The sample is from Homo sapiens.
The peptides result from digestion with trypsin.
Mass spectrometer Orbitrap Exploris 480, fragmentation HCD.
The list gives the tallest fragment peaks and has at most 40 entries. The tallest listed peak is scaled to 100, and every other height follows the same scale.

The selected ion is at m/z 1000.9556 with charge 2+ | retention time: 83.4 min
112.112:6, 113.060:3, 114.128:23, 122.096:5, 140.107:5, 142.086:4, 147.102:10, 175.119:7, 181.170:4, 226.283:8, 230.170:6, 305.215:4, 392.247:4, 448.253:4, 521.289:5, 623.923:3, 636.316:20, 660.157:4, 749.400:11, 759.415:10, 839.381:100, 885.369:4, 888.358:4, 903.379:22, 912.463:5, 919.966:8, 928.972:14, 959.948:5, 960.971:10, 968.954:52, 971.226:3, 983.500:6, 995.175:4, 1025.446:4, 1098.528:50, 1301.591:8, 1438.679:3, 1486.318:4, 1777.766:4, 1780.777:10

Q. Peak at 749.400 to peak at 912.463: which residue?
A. With a residue mass of 163.063, tyrosine (Y) matches the gap of 163.063.

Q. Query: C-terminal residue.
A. Arginine [R].

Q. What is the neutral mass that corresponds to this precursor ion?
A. It comes to 1999.897 Da, via (m/z − 1.00728) × 2.

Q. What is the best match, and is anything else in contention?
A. [TMTpro]-SEDIYADPAAY[Phospho]VM[Oxidation]R (confidence 99%)

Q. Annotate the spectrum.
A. y1 +R 175.12, y7 903.38, b1 +[TMTpro]-S 392.25, b2 +E 521.29, b3 +D 636.32, b4 +I 749.40, b5 +Y 912.46, b6 +A 983.50, b7 +D 1098.53, y7-CH4SO 839.38, y9-CH4SO 1025.45, y11-CH4SO 1301.59, prec-CH4SO 2+ 968.95, tag ion 305.22

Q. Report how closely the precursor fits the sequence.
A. The error is +2.2 ppm relative to the theoretical m/z of 1000.9534.

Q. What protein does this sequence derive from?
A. Pleckstrin homology domain-containing family A member 6 (PLEKHA6, Q9Y2H5), residues 488 to 501.

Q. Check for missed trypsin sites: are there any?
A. None present.

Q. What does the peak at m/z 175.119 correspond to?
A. mz=175.119; ion=y1; description=the last residue (R), charge 1+